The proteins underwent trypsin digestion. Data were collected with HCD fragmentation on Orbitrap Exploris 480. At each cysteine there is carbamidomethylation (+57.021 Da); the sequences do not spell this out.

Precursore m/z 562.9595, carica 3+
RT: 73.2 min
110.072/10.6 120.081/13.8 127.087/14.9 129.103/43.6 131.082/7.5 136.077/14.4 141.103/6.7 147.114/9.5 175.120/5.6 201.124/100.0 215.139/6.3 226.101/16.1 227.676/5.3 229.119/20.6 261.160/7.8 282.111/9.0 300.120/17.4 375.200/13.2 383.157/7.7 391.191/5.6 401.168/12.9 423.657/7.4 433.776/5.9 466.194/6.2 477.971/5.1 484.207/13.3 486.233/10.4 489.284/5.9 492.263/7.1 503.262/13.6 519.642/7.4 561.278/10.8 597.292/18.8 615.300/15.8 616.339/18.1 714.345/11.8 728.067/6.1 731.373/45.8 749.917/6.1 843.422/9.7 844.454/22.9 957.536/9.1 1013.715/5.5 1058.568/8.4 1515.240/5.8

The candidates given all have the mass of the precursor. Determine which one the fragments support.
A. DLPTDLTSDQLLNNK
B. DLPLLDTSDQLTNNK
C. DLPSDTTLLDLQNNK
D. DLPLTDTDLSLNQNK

Choice C (DLPSDTTLLDLQNNK).

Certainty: 0.99
Matched peaks: 129.103 (y1-H2O); 131.082 (y2++); 147.114 (y1); 201.124 (a2); 215.139 (int(TL)); 229.119 (b2); 261.160 (y2); 282.111 (int(PSD-H2O)); 300.120 (int(PSD)); 375.200 (y3); 401.168 (int(PSDT)); 486.233 (y4-NH3); 503.262 (y4); 615.300 (int(PSDTTL)); 616.339 (y5); 714.345 (y6-NH3); 731.373 (y6); 843.422 (b8); 844.454 (y7); 957.536 (y8); 1058.568 (y9)